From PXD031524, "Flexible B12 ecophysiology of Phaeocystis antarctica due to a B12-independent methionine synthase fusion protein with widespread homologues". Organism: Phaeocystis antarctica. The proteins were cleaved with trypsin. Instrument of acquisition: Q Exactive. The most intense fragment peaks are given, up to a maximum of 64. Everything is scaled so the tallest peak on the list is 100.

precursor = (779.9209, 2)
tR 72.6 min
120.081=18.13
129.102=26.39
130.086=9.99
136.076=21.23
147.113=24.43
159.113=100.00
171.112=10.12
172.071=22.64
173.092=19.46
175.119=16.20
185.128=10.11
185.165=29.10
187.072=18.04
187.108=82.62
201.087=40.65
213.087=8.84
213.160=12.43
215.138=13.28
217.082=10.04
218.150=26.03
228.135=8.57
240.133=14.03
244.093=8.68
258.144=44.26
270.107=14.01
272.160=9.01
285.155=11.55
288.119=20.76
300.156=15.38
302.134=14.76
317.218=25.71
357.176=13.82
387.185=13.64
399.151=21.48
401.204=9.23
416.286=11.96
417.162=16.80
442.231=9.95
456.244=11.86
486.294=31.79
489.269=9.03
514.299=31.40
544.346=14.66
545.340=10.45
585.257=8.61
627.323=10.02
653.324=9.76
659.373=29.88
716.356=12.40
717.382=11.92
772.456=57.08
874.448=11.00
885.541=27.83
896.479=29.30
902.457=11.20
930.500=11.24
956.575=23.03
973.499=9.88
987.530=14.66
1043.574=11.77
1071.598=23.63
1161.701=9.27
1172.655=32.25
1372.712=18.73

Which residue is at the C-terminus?
Lysine, i.e. K.

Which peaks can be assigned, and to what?
147.113  y1
218.150  y2
317.218  y3
416.286  y4
544.346  y5
659.373  y6
772.456  y7
885.541  y8
956.575  y9
1071.598  y10
1172.655  y11
187.108  b2
258.144  b3
387.185  b4
129.102  y1-18
130.086  y1-17
240.133  b3-18
585.257  b6-18
159.113  a2
171.112  VA internal
173.092  AE-28 internal
185.128  AI internal
187.072  DA internal
201.087  AE internal
217.082  TD internal
228.135  QV internal
244.093  DQ internal
270.107  TDA-18 internal
288.119  TDA internal
300.156  VAE internal
302.134  AET internal
357.176  LDQ internal
401.204  VAET internal
417.162  AETD internal
442.231  DQVV internal
456.244  LDQV internal

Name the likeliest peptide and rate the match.
SVAETDAILDQVVAK
ID confidence: 99%

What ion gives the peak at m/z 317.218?
The ion observed at m/z 317.218 is y3. It represents the last 3 residues (VAK), charge 1+.

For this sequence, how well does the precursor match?
Against the calculated m/z of 779.9198, the error is +1.4 ppm.

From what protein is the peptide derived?
Xylose isomerase (PANT1444_LOCUS14238, A0A7S0HNJ9), residues 137 to 151.